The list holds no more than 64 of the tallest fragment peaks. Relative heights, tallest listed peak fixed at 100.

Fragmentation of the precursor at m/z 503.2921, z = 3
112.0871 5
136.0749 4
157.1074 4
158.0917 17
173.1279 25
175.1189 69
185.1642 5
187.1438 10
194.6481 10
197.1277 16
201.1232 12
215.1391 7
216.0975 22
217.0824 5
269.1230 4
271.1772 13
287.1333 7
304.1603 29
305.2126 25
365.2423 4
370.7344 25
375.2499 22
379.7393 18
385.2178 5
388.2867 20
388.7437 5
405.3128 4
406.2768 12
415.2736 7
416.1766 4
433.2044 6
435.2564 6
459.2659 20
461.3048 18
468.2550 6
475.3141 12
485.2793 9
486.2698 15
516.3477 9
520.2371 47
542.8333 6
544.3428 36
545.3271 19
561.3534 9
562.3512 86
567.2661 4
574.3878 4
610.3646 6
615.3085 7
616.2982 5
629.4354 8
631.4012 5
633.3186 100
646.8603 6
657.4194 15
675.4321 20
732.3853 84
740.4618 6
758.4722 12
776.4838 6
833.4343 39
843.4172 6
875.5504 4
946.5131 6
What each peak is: 633.3186 [y5]; 562.3512 [b2]; 732.3853 [y6]; 175.1189 [y1]; 520.2371 [y4]; 833.4343 [y7]; 544.3428 [b2-H2O]; 304.1603 [y2]; 305.2126 [intact tag]; 173.1279 [int. TV-CO]; 675.4321 [b3]; 545.3271 [b2-NH3]; 379.7393 [b4-H2O++]; 158.0917 [y1-NH3]; 197.1277 [int. LT-H2O]; 657.4194 [b3-H2O]; 201.1232 [int. TV]; 758.4722 [b4-H2O]; 187.1438 [int. LT-CO]; 215.1391 [int. LT]; 287.1333 [y2-NH3]; 615.3085 [y5-H2O]; 433.2044 [y3]; 776.4838 [b4]; 946.5131 [y8]; 616.2982 [y5-NH3]; 388.7437 [b4++]; 112.0871 [imm(R-NH3)]; 217.0824 [int. SE]; 416.1766 [y3-NH3]; 875.5504 [b5]; 157.1074 [y1-H2O]
Peptide candidates:
#1 EK(+304.21)LTVLSEER | confident
Modified residues: a TMTpro tag on K2; Elemental formula: C59[13C]7H115N15[15N]2O22; Precursor mass error: -2.2 ppm; Matched intensity: 71%; Bonds covered: 8 of 9; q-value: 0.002; Species: Homo sapiens

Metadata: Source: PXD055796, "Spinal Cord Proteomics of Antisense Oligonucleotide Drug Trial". Material from Homo sapiens was analysed. Conditions of this sample: run type: fraction series; material: spinal cord tissue; extract: high-pH reversed-phase peptide fraction; fraction: 54. Proteolysis: trypsin. Spectra were acquired by HCD fragmentation; the instrument was Orbitrap Astral.